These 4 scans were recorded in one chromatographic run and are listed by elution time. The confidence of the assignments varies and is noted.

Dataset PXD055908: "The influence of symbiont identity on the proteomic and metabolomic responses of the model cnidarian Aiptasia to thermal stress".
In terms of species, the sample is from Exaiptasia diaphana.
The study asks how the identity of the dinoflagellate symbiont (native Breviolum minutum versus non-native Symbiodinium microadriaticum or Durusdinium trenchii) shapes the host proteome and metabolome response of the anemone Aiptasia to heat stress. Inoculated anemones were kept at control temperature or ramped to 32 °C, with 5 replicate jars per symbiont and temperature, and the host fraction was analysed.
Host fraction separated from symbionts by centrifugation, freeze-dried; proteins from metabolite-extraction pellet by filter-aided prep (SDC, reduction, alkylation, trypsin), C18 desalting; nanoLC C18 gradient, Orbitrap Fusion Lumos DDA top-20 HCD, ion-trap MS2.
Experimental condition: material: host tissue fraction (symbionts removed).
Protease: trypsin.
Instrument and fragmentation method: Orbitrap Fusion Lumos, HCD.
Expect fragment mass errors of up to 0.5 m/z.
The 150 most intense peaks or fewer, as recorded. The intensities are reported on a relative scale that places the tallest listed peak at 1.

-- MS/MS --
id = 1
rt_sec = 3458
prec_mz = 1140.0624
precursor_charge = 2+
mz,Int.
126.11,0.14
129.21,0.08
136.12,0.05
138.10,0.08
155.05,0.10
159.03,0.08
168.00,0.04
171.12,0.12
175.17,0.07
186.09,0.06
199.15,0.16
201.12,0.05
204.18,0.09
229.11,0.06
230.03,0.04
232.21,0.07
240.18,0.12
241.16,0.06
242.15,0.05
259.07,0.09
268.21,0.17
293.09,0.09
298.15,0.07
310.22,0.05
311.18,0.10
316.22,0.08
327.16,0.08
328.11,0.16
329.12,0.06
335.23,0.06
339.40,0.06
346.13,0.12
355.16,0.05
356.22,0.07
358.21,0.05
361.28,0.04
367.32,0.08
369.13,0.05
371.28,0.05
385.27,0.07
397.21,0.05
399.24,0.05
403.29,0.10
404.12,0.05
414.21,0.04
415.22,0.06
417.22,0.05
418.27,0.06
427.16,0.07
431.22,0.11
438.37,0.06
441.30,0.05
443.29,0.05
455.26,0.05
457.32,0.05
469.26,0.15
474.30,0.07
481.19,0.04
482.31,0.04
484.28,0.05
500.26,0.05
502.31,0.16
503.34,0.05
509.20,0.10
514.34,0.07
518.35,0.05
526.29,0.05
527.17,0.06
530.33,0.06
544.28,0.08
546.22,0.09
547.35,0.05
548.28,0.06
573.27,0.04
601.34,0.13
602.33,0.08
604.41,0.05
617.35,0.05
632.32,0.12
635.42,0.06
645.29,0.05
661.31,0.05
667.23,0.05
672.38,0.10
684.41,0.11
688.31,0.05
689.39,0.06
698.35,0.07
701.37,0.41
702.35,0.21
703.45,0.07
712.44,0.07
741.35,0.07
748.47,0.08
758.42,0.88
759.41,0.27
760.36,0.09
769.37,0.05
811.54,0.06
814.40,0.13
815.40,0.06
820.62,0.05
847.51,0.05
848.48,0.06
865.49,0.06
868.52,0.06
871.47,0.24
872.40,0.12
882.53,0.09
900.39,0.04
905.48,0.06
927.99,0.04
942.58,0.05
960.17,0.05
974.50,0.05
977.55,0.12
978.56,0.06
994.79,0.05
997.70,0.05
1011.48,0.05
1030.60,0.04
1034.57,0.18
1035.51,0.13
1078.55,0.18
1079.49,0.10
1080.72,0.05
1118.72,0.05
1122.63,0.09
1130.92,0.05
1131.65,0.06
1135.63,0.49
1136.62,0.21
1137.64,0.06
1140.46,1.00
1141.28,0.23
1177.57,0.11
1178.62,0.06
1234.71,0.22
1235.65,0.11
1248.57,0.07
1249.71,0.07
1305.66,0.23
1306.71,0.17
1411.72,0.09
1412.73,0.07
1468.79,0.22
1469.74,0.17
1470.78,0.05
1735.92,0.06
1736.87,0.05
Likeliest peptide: VVEESPGIYAVTYIPNEE(cam)GR
ID confidence: 80%
Also possible: VVEESPGIYAVTYIPNE(cam)EGR 10%
Localization is not certain.
Source protein: Calponin-homology (CH) domain-containing protein (A0A913WYH0)
Taxon: Exaiptasia diaphana
Measured neutral mass: 2278.110 Da
Interpreted peaks for the leading candidate:
ion	m/z
imm Y	136.12
a2+	171.12
y1+	175.17
b2+	199.15
y2+	232.21
b3-H2O+	310.22
b3+	328.11
y3+	418.27
b4+	457.32
b5-H2O+	526.29
y4-NH3+	530.33
b5+	544.28
y4+	547.35
y5+	661.31
b7+	698.35
y6-NH3+	741.35
y6+	758.42
y6+ isotope	759.41
b8+	811.54
y15++	868.52
y7+	871.47
y7+ isotope	872.40
b9+	974.50
y8+	1034.57
y8+ isotope	1035.51
y9+	1135.63
y9+ isotope	1136.62
y10+	1234.71
y10+ isotope	1235.65
y11+	1305.66
y11+ isotope	1306.71
y12+	1468.79
y12+ isotope	1469.74
y15+	1735.92
y15+ isotope	1736.87

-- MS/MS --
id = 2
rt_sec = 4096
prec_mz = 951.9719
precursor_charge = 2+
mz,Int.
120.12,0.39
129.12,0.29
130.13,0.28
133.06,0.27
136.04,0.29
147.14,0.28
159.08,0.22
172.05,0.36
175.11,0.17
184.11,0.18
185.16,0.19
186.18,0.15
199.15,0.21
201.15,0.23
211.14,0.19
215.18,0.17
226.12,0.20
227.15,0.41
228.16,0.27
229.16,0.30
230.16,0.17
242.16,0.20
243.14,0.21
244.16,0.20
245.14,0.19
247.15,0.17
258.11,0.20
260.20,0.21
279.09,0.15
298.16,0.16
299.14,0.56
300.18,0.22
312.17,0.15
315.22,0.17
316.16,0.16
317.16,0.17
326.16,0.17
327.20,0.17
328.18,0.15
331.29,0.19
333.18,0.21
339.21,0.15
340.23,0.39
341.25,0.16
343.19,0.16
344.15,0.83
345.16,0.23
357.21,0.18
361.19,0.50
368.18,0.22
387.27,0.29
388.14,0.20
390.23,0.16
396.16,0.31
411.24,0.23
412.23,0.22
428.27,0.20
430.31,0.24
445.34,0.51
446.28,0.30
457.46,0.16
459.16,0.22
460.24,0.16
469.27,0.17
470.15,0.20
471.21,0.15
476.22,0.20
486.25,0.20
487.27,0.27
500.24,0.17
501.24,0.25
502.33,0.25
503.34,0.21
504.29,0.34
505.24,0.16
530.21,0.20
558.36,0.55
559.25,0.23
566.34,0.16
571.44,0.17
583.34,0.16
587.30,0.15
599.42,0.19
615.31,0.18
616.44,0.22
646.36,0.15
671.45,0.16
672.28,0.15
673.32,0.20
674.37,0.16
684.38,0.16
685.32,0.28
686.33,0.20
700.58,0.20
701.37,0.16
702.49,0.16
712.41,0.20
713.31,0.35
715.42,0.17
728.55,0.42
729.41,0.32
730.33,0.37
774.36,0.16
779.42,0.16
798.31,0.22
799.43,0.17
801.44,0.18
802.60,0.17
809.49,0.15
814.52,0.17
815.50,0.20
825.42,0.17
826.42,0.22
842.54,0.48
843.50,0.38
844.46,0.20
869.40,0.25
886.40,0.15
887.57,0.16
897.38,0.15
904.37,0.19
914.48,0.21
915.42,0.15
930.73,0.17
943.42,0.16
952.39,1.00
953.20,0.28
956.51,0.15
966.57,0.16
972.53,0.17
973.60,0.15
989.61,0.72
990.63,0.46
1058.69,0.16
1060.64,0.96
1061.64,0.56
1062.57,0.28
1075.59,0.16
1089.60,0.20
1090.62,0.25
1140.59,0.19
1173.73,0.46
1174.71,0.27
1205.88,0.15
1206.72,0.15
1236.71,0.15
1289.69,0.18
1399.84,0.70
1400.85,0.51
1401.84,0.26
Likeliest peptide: (cam)-GGGDC(cam)PELAFNGIINAIK
ID confidence: 40%
Also possible: GGGD(cam)C(cam)PELAFNGIINAIK 10%; other 50%
Localization is not certain.
Measured neutral mass: 1901.929 Da
Interpreted peaks for the leading candidate:
ion	m/z
imm F	120.12
y1-H2O+	129.12
y1+	147.14
b2+	172.05
a3+	201.15
b3-H2O+	211.14
b3+	229.16
y2+	260.20
b4-H2O+	326.16
y3+	331.29
b4+	344.15
y4-NH3+	428.27
y4+	445.34
a5+	476.22
b5-H2O+	486.25
b5+	504.29
y5+	558.36
y5+ isotope	559.25
y6+	671.45
y13++	700.58
y7+	728.55
b7+	730.33
y8+	842.54
b9+	914.48
b9+ isotope	915.42
y9+	989.61
y9+ isotope	990.63
y10+	1060.64
y10+ isotope	1061.64
y11+	1173.73
y11+ isotope	1174.71
y13+	1399.84
y13+ isotope	1400.85

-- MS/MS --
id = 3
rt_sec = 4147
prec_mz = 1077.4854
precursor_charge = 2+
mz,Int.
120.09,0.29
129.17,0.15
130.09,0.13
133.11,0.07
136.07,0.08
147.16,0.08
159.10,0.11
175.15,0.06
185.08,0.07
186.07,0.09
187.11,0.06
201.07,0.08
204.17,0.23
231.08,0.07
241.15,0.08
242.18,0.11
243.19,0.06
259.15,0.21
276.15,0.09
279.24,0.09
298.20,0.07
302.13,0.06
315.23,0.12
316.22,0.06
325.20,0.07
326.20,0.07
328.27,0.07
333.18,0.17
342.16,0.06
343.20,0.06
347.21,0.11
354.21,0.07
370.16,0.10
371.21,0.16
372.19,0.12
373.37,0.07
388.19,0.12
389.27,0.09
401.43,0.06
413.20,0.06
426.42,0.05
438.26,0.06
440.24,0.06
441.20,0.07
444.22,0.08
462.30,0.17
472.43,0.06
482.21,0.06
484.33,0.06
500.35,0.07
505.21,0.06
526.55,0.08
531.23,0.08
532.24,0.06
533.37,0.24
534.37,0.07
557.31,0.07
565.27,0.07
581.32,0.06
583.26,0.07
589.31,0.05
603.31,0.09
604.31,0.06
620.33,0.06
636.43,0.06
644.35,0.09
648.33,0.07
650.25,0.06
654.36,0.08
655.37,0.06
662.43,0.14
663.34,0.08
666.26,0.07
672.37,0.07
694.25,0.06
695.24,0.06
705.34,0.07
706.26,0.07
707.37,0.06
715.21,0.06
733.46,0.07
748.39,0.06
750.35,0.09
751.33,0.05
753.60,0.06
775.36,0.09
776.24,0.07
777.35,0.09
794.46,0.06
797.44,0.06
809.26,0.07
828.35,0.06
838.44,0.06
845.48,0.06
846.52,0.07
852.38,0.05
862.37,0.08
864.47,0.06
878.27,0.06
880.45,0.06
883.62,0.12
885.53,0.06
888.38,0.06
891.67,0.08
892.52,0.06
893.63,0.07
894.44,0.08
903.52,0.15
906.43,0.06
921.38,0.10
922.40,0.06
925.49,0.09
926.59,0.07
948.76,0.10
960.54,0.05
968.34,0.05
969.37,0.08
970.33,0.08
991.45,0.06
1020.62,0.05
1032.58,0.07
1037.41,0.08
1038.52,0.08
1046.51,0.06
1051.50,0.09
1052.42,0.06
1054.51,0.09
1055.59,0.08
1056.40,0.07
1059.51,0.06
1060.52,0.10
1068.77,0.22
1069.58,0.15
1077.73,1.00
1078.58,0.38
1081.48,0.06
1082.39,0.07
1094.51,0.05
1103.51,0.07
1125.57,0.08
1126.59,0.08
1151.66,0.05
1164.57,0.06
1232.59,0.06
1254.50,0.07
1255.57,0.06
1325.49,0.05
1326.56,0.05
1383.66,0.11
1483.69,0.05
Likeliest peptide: EELQTAVEEAEGALEAEEGK, carrying a sodium ion in place of a proton (+21.982 Da) at an undetermined site
ID confidence: 90%
Also possible: none
Measured neutral mass: 2152.956 Da
Interpreted peaks:
ion	m/z
y1-H2O+	129.17
y1+	147.16
y2+	204.17
a2+	231.08
b2-H2O+	241.15
b2+	259.15
y3+	333.18
b3-H2O+	354.21
y4+	462.30
b4-H2O+	482.21
b4+	500.35
y5+	533.37
y5+ isotope	534.37
b5-H2O+	583.26
a6+ or y6-H2O+	644.35
b6-H2O+	654.36
y6+	662.43
y6+ isotope	663.34
b6+	672.37
y7+	775.36
y15++	777.35
y8+	846.52
y9-H2O+	885.53
a8+	894.44
y9+	903.52
y18++	948.76
y10+	1032.58
b9+	1051.50
b9+ isotope	1052.42
prec-H2O++	1068.77
y11+	1103.51
y12+	1232.59
y13+	1383.66

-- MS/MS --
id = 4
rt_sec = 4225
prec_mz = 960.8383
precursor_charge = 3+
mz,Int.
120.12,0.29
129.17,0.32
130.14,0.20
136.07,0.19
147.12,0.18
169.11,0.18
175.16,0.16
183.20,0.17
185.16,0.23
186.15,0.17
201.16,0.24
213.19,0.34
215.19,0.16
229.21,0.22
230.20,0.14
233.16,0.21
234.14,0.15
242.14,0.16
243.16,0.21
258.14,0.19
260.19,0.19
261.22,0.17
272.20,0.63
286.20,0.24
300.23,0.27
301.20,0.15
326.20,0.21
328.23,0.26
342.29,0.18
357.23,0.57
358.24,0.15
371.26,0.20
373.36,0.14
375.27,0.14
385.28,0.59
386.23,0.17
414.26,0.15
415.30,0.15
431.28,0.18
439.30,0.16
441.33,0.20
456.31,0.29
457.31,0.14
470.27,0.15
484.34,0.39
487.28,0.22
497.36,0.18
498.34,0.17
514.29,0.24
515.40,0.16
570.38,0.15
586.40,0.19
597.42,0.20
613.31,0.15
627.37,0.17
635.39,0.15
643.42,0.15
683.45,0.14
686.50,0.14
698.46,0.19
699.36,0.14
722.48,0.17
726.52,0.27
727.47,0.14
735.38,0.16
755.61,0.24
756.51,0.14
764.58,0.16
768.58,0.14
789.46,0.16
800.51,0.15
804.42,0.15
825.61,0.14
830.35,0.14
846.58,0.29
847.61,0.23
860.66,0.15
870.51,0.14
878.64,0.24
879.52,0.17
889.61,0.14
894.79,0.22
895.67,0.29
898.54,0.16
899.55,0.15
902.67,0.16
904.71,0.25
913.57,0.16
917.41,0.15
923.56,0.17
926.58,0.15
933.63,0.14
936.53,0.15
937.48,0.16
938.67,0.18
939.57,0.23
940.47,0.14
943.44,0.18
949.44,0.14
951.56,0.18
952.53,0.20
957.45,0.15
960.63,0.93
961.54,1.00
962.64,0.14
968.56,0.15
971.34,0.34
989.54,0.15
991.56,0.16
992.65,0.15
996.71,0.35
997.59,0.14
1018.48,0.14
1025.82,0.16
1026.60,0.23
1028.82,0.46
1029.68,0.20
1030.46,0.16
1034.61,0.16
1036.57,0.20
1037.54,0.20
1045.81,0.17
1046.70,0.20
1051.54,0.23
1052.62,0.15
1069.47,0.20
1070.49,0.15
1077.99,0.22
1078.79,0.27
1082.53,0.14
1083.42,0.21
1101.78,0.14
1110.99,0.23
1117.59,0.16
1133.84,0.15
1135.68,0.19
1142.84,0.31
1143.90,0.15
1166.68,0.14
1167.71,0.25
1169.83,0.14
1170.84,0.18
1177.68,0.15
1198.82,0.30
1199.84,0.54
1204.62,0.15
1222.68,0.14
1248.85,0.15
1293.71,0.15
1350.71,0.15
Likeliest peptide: VGDIVIEVN(deam)GQNVETLTHM(ox)EVVNLIK
ID confidence: 75%
Also possible: VGDIVIEVNGQN(deam)VETLTHM(ox)EVVNLIK 10%; VGDIVIEVNGQ(deam)NVETLTHM(ox)EVVNLIK 10%
Localization is not certain.
Source protein: PDZ domain-containing protein (A0A913X7D8)
Taxon: Exaiptasia diaphana
Measured neutral mass: 2879.493 Da
Interpreted peaks for the leading candidate:
ion	m/z
a2+ or y1-H2O+	129.17
y1+	147.12
y2+	260.19
b3+	272.20
y3+	373.36
b4+	385.28
b4+ isotope	386.23
b5+	484.34
y4+	487.28
y5+	586.40
b6+	597.42
b7+	726.52
b7+ isotope	727.47
b8+	825.61
y15++	878.64
b9-NH3+	923.56
y17++	971.34
y18++	1028.82
y19++	1077.99
y20++	1142.84
b12-NH3+	1222.68
y22++	1248.85